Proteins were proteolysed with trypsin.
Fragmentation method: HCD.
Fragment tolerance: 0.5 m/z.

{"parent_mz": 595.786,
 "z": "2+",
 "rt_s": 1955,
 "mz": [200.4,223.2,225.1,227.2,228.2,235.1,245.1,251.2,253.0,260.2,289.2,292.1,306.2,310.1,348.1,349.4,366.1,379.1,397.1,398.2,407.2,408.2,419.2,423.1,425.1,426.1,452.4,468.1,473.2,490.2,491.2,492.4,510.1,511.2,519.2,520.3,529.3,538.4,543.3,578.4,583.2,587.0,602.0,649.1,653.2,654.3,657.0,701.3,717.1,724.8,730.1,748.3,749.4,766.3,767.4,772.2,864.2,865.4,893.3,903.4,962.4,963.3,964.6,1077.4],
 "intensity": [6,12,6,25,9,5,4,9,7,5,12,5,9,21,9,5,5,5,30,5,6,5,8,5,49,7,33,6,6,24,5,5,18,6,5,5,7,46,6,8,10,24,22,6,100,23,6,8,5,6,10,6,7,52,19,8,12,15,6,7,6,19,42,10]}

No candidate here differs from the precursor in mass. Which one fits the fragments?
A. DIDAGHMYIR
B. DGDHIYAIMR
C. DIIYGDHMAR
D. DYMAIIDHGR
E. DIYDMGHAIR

The answer is DGDHIYAIMR, option B.

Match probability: 0.99
Annotation: 260.2 [a3+], 289.2 [y2-NH3+], 306.2 [y2+], 397.1 [a4+], 407.2 [b4-H2O+], 419.2 [y3+], 425.1 [b4+], 426.1 [b4+ iso1], 452.4 [y7++], 473.2 [y4-NH3+], 490.2 [y4+], 491.2 [y4+ iso1], 510.1 [a5+ or y8++], 538.4 [y9++ or b5+], 587.0 [parent-H2O++], 653.2 [y5+], 654.3 [y5+ iso1], 701.3 [b6+], 749.4 [y6-NH3+], 766.3 [y6+], 767.4 [y6+ iso1], 772.2 [b7+], 903.4 [y7+]